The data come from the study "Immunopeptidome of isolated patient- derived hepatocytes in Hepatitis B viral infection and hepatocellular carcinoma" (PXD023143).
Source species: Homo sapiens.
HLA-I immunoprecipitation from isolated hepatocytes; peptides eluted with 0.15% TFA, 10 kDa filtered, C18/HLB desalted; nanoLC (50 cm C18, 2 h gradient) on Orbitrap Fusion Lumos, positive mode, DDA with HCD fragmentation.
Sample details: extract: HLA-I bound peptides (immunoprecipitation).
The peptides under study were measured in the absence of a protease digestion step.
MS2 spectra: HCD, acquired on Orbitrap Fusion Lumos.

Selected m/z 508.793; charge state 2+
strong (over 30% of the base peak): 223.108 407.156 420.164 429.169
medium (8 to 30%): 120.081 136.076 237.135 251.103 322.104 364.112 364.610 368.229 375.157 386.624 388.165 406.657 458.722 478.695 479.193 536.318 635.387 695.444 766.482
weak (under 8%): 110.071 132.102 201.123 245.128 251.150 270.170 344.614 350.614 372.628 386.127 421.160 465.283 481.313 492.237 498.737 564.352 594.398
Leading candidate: SYATLLHVL [99%]
Modifications: none; Calculated mass: 1015.5702 Da; Intensity explained: 36%; Cleavages seen: 6 of 8; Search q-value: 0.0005; From protein: G-protein coupled receptor 39 (GPR39, O43194); Protein positions: 119-127; Neutral mass: 1015.571 Da; Order not fixed by the main ion series: S1-Y2, H7-V8
Fragment assignments:
110.071	immonium H
132.102	y1
136.076	immonium Y
223.108	a2
251.103	b2
368.229	y3
465.283	TLLH internal
481.313	y4
594.398	y5
695.444	y6
766.482	y7